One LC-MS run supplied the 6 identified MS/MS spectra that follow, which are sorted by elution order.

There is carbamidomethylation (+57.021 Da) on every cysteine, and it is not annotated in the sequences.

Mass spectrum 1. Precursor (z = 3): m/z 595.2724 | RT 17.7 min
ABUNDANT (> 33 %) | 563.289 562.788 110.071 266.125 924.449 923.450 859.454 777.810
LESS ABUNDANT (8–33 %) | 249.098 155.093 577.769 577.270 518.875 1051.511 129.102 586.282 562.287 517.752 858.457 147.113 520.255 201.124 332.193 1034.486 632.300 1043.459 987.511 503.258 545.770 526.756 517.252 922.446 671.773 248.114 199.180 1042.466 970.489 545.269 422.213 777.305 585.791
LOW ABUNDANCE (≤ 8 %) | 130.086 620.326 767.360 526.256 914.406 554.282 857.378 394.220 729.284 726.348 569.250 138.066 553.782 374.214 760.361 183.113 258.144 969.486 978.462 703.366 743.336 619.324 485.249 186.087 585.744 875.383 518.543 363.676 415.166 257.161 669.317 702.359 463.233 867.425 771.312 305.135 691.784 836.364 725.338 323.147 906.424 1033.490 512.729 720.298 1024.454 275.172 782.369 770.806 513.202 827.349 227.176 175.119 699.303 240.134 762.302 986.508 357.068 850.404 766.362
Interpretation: ILCHEQQDQEEAQR - 90%
Elemental formula: C71H114N24O28S | Theoretical neutral mass: 1782.7955 Da | Share of listed intensity explained: 14% | Bonds covered: 8 of 13 | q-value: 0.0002 | Measured neutral mass: 1782.795 Da
Peaks accounted for: 110.071 = immonium H | 632.300 = y5 | 503.258 = y4 | 199.180 = a2 | 857.378 = y7-H2O | 374.214 = y3 | 760.361 = y6 | 743.336 = y6-NH3 | 485.249 = y4-H2O | 875.383 = y7 | 771.312 = y12-NH3++ isotope | 512.729 = b8++ | 1024.454 = b8 | 770.806 = y12-NH3++ | 827.349 = y13-NH3++ | 227.176 = b2 | 175.119 = y1 | 699.303 = y11++

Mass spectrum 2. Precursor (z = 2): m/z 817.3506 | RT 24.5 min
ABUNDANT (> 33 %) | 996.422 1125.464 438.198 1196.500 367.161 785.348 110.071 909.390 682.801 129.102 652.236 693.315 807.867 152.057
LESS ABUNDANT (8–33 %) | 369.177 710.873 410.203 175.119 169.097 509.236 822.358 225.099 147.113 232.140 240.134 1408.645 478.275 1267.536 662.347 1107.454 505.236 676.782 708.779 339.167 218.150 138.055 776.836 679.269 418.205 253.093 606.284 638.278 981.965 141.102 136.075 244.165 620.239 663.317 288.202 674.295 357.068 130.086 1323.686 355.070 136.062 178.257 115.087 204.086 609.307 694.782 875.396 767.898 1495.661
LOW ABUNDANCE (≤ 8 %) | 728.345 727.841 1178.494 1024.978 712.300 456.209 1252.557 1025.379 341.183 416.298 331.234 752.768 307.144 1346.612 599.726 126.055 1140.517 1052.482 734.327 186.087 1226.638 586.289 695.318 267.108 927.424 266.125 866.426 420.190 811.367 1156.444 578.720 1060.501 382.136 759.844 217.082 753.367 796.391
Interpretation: [Gln->pyro-Glu]-QSAPAAESSESTSGEGR - 99%
Elemental formula: C63H100N20O31 | Theoretical neutral mass: 1632.6863 Da | Share of listed intensity explained: 49% | Bonds covered: 13 of 16 | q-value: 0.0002 | Measured neutral mass: 1632.687 Da
Peaks accounted for: 996.422 = y10 | 1125.464 = y11 | 438.198 = b5 | 1196.500 = y12 | 367.161 = b4 | 909.390 = y9 | 682.801 = y14++ | 693.315 = y7 | 369.177 = int PAAE | 410.203 = a5 | 175.119 = y1 | 169.097 = int AP | 509.236 = b6 | 822.358 = y8 | 232.140 = y2 | 240.134 = int APA | 1267.536 = y13 | 1107.454 = y11-H2O | 505.236 = y5 | 339.167 = a4 | 418.205 = y4 | 606.284 = y6 | 638.278 = b7 | 141.102 = int AP-CO | 1178.494 = y12-H2O | 456.209 = int PAAES | 420.190 = b5-H2O | 217.082 = int ES

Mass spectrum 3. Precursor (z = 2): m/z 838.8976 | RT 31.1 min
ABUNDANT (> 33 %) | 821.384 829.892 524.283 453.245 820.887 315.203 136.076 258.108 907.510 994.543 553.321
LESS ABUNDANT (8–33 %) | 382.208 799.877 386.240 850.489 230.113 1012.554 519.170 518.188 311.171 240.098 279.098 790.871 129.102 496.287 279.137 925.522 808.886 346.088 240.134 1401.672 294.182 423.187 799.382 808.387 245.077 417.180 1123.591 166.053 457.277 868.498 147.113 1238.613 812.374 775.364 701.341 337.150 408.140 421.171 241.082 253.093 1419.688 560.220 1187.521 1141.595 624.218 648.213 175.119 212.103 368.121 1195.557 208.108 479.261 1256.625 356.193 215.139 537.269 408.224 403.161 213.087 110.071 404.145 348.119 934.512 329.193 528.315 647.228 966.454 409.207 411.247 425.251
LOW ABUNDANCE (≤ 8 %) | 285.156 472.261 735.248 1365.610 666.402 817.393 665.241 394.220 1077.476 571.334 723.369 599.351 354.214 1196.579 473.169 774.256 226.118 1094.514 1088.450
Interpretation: QPQQTQENSVQDFK - 90%
Elemental formula: C70H109N21O27 | Theoretical neutral mass: 1675.7802 Da | Share of listed intensity explained: 13% | Bonds covered: 9 of 13 | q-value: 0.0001 | Measured neutral mass: 1675.781 Da
Peaks accounted for: 829.892 = precursor-H2O++ | 129.102 = y1-H2O | 294.182 = y2 | 147.113 = y1 | 337.150 = b3-NH3 | 1195.557 = y10 | 208.108 = b2-H2O | 537.269 = y4 | 966.454 = y8 | 409.207 = y3 | 1365.610 = b12-H2O | 1077.476 = y9-NH3 | 723.369 = y6 | 226.118 = b2 | 1094.514 = y9

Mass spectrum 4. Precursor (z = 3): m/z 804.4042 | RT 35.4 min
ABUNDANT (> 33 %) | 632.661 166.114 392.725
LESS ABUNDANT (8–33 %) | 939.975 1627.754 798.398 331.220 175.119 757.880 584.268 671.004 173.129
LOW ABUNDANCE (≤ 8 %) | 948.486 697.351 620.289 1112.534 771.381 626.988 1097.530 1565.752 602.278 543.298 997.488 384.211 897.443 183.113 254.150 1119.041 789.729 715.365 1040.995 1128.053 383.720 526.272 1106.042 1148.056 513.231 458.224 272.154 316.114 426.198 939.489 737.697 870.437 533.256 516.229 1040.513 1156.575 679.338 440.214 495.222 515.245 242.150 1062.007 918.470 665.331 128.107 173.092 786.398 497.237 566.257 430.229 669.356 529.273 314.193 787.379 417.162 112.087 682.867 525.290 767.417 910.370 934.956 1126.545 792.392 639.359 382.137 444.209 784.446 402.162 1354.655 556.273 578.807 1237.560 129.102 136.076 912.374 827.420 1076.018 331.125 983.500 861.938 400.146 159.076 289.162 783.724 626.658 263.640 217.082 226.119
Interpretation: VTAEDPQRPSSSVGTDQLPDRR - 90%
Elemental formula: C98H163N33O38 | Theoretical neutral mass: 2410.1837 Da | Share of listed intensity explained: 58% | Bonds covered: 10 of 21 | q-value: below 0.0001 | Measured neutral mass: 2410.191 Da
Peaks accounted for: 166.114 = y2++ | 392.725 = y6++ | 939.975 = y17-NH3++ | 1627.754 = b16 | 798.398 = precursor-H2O+++ | 331.220 = y2 | 175.119 = y1 | 757.880 = y14++ | 173.129 = a2 | 948.486 = y17++ | 771.381 = y21+++ | 1097.530 = y20-NH3++ | 543.298 = y4 | 997.488 = y18-NH3++ | 384.211 = y6-NH3++ | 897.443 = b8 | 183.113 = b2-H2O | 254.150 = b3-H2O | 1119.041 = b21++ | 1040.995 = b20++ | 383.720 = y6-H2O++ | 526.272 = y4-NH3 | 1106.042 = y20++ | 1148.056 = y21-NH3++ | 458.224 = int TDQL | 272.154 = y4++ | 316.114 = int AED | 939.489 = y17-H2O++ | 737.697 = y20+++ | 516.229 = b5 | 1040.513 = y9-NH3 | 1156.575 = y21++ | 440.214 = b8-H2O++ | 515.245 = int PSSSVG | 242.150 = int QL | 1062.007 = y19-NH3++ | 173.092 = int TA | 529.273 = y9++ | 314.193 = y2-NH3 | 417.162 = int TAED | 112.087 = immonium R-NH3 | 525.290 = y4-H2O | 767.417 = y6-NH3 | 934.956 = b18++ | 639.359 = y5-NH3 | 784.446 = y6 | 402.162 = int GTDQ | 1354.655 = b13 | 578.807 = y10++ | 827.420 = y15-NH3++ | 983.500 = y8-NH3 | 159.076 = int GT | 263.640 = y4-NH3++ | 217.082 = int TD | 226.119 = int PQ

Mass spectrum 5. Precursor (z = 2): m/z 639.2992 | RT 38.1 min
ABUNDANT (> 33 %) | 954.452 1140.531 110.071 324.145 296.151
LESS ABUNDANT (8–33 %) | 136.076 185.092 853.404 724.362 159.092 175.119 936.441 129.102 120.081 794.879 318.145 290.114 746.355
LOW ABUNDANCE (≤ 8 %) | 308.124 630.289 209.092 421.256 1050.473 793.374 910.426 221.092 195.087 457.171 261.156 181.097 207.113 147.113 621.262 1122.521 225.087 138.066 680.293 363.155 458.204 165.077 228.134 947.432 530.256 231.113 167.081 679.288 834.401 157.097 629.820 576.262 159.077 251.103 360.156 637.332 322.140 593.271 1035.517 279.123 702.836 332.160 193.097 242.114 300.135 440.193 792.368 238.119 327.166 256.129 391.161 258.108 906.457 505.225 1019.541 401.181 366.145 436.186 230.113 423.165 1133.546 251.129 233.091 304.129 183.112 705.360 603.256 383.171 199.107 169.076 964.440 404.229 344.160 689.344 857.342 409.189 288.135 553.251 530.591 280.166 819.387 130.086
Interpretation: HWTESSEFVR - 99%
Elemental formula: C57H80N16O18 | Theoretical neutral mass: 1276.5836 Da | Share of listed intensity explained: 55% | Bonds covered: 7 of 9 | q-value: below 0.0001 | Measured neutral mass: 1276.584 Da
Peaks accounted for: 954.452 = y8 | 1140.531 = y9 | 110.071 = immonium H | 324.145 = b2 | 296.151 = a2 | 853.404 = y7 | 724.362 = y6 | 159.092 = immonium W | 175.119 = y1 | 936.441 = y8-H2O | 120.081 = immonium F | 630.289 = precursor-H2O++ | 421.256 = y3 | 1122.521 = y9-H2O | 637.332 = y5 | 404.229 = y3-NH3 | 857.342 = b7 | 288.135 = int WT
Likely co-fragmented peptide: EPVPSAAEGKEELADENK/3 at m/z 638.31, with 147.113 = y1 | 261.156 = y2 | 505.225 = y4 | 576.262 = y5 | 689.344 = y6 | 947.432 = y8

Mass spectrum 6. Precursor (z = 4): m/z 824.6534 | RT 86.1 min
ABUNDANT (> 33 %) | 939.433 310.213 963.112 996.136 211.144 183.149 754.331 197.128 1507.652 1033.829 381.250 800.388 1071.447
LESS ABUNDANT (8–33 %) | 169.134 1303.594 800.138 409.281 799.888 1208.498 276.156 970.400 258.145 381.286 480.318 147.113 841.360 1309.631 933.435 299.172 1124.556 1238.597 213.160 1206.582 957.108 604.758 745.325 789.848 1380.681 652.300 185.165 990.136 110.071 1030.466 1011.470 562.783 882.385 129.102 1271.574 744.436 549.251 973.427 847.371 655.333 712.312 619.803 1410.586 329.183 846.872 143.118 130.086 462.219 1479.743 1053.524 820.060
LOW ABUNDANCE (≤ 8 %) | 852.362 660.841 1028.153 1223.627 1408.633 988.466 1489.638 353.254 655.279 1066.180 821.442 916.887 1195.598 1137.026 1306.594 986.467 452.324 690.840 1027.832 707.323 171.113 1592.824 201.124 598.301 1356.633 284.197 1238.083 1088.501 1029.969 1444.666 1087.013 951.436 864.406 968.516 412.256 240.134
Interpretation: VPLVAPEDLRDDVIANAPTTHTEEYSGEEK - 99%
Elemental formula: C142H223N37O53 | Theoretical neutral mass: 3294.5892 Da | Share of listed intensity explained: 75% | Bonds covered: 21 of 29 | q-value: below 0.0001 | Measured neutral mass: 3294.584 Da
Peaks accounted for: 939.433 = y25+++ | 310.213 = b3 | 963.112 = y26+++ | 996.136 = y27+++ | 211.144 = int PL | 183.149 = int PL-CO | 754.331 = y13++ | 197.128 = b2 | 1507.652 = y13 | 1033.829 = y28+++ | 381.250 = int PLVA | 800.388 = y29++++ 2nd isotope | 1071.447 = y9 | 169.134 = a2 | 800.138 = y29++++ isotope | 409.281 = b4 | 799.888 = y29++++ | 1208.498 = y10 | 276.156 = y2 | 970.400 = y8 | 258.145 = y2-H2O | 381.286 = a4 | 480.318 = b5 | 147.113 = y1 | 841.360 = y7 | 299.172 = int IAN | 213.160 = int LV | 604.758 = y10++ | 745.325 = y13-H2O++ | 789.848 = y14++ | 185.165 = int LV-CO | 110.071 = immonium H | 882.385 = y16++ | 129.102 = y1-H2O | 549.251 = y5 | 847.371 = y15++ isotope | 712.312 = y6 | 846.872 = y15++ | 143.118 = int VA-CO | 130.086 = y1-NH3 | 462.219 = y4 | 660.841 = b12++ | 988.466 = y18++ | 1489.638 = y13-H2O | 655.279 = y11++ | 1066.180 = y29+++ | 821.442 = b8 | 452.324 = a5 | 171.113 = int VA | 284.197 = int LVA | 1238.083 = y22++

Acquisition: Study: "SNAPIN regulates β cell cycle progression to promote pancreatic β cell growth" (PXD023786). The sample was prepared from Mus musculus. Recorded for this sample: strain: Min6; material: pancreatic beta cell line cells; treatment: anti-Flag pull-down; extract: Flag immunoprecipitation eluate. The proteins underwent trypsin digestion. Mass spectrometer Orbitrap Fusion Lumos, fragmentation HCD.